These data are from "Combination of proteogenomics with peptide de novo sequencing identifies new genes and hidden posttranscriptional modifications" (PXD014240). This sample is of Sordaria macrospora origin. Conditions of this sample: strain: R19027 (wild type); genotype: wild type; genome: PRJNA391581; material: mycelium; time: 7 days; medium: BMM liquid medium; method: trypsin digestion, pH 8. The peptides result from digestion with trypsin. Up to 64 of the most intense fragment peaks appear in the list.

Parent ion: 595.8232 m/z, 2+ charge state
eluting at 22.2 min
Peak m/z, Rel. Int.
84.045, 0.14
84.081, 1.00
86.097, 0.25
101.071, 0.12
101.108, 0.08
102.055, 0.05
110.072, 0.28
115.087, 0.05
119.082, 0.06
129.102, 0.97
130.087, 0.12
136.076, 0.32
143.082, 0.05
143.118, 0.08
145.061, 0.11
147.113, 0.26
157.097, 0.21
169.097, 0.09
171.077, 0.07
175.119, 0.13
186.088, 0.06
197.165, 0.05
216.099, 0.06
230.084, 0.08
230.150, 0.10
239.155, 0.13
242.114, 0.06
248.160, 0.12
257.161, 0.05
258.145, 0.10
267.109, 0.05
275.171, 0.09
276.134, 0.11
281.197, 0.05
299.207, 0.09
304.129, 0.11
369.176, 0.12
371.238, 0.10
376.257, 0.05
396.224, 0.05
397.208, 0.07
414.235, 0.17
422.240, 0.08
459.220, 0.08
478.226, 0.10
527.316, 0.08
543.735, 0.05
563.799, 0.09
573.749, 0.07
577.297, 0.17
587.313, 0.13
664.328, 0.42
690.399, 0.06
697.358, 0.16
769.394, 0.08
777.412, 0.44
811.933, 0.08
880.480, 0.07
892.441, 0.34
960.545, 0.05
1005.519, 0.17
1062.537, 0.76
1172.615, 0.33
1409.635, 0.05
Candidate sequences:
1. KGLDLSVESSR - 0.99
Molecular formula: C49H87N15O19 | Calculated monoisotopic mass: 1189.6303 Da | Share of listed intensity explained: 47% | Organism: Sordaria macrospora | Neutral mass: 1189.632 Da | Order not shown by the fragments: E8-S10
Marked peaks:
84.045 → imm E-H2O
84.081 → imm K-NH3
86.097 → imm L/I
101.108 → a1
102.055 → imm E
169.097 → b2-NH3
175.119 → y1
281.197 → b3-H2O
299.207 → b3
396.224 → b4-H2O
397.208 → b4-NH3
414.235 → b4
478.226 → y4
527.316 → b5
577.297 → y5
587.313 → p-NH3(2+)
664.328 → y6
777.412 → y7
892.441 → y8
1005.519 → y9
1062.537 → y10